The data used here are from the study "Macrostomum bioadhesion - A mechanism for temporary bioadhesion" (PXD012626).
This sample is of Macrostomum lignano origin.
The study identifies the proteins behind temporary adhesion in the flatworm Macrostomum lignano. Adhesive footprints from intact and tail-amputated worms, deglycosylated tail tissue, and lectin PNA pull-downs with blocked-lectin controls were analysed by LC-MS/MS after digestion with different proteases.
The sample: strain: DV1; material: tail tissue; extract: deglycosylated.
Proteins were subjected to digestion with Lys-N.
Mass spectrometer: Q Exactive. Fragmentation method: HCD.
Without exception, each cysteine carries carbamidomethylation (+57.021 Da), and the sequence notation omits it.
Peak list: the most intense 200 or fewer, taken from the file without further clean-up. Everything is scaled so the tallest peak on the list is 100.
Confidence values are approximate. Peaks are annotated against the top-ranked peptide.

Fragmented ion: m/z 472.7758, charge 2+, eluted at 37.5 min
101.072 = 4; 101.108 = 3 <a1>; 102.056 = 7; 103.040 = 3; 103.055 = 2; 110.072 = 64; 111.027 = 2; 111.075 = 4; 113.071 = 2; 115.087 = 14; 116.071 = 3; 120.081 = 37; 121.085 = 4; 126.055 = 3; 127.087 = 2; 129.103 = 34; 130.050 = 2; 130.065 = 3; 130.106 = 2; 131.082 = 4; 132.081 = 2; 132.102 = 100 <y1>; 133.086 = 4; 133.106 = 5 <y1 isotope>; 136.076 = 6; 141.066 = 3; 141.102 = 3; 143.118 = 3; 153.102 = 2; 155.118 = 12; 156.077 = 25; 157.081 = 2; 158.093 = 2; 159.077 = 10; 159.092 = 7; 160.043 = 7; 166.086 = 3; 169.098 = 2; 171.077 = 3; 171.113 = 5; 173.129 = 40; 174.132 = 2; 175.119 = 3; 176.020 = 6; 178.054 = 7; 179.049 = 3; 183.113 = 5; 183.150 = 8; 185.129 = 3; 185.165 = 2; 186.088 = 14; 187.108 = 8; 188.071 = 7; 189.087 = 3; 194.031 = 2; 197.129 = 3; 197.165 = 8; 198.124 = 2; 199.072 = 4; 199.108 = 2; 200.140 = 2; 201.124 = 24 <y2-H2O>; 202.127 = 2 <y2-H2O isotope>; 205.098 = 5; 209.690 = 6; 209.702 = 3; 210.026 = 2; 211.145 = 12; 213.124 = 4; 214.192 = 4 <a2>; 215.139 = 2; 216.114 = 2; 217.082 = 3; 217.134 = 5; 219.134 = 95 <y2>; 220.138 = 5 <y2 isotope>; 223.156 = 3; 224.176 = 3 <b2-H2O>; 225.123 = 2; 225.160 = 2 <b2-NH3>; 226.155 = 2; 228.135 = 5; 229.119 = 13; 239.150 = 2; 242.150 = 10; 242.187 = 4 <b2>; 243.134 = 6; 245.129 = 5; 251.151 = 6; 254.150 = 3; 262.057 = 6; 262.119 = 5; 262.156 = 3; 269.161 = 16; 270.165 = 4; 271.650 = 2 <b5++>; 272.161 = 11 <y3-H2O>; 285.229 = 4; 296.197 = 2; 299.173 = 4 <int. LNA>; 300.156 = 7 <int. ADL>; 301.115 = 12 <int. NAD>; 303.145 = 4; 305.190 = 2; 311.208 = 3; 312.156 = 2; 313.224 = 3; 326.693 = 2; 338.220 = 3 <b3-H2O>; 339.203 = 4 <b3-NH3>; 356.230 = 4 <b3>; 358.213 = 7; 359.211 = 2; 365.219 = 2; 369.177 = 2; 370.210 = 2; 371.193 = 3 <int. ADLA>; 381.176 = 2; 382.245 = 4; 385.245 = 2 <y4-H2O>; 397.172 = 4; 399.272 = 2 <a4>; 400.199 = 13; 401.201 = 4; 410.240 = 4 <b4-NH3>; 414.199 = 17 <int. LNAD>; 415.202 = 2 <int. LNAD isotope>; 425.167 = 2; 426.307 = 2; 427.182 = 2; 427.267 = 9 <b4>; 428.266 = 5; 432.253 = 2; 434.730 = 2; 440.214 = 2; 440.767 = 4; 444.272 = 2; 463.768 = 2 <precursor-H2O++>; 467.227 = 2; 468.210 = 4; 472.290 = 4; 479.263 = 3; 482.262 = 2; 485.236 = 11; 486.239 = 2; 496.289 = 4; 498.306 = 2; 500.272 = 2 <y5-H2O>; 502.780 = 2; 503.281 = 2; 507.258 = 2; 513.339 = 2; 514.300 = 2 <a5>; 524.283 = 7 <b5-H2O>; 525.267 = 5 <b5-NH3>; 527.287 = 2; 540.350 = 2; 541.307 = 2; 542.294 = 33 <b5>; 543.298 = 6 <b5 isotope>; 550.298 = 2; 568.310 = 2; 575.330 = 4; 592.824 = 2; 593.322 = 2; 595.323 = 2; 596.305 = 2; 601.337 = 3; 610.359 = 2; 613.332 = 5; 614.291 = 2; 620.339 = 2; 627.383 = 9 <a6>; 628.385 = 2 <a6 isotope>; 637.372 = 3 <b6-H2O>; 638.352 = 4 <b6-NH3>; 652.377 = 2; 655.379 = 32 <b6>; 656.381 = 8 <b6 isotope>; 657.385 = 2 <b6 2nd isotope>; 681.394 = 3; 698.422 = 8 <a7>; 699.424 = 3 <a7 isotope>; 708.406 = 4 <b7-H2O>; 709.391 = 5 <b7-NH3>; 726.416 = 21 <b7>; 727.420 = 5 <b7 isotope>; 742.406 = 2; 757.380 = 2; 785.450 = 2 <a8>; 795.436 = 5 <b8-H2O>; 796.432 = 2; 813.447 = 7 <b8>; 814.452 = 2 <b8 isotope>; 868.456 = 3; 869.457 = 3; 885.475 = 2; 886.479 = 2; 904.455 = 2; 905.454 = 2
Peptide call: KLNADLASL
ID confidence: secure, 99%
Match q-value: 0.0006
Measured neutral mass: 943.537 Da
Stretches of unproven order: K1-L2